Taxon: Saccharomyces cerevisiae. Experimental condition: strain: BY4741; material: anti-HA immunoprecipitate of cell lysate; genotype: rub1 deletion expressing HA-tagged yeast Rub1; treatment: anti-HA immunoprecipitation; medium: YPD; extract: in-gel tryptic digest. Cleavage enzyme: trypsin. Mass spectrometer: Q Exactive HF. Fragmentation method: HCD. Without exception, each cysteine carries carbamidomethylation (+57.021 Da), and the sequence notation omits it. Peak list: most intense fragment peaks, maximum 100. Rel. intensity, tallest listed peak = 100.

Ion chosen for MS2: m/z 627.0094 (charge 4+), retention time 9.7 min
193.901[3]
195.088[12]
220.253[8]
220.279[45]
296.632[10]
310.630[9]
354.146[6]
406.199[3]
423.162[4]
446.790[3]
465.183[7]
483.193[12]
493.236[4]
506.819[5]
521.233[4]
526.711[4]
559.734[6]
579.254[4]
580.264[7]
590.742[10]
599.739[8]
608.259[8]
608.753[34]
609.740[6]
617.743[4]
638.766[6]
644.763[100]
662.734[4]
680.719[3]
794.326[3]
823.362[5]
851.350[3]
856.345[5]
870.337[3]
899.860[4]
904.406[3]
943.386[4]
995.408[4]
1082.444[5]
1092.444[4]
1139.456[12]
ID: HGSGSGHSSSYGQHGSGS(+27.99)GWSSSSGR (prob. 70%) or HGSGSGHSSSYGQHGS(+27.99)GSGWSSSSGR (prob. 10%) or HGSGSGHSSSYGQHGSGSGWS(+27.99)SSSGR (prob. 5%) or anything else (prob. 15%)
From protein: Hornerin (HRNR, Q86YZ3)
Taxon: Homo sapiens
Precursor neutral mass: 2504.008 Da
Labelled peaks under the best match: 406.20 y4; 493.24 y5; 580.26 y6; 823.36 y8; 995.41 y10; 1082.44 y11; 1139.46 y12; 638.77 y13++; 856.35 y17++; 899.86 y18++; 943.39 y19++; 195.09 b2; 483.19 b6; 310.63 b7++; 354.15 b8++; 794.33 b9; 870.34 b19++; 465.18 b6-H2O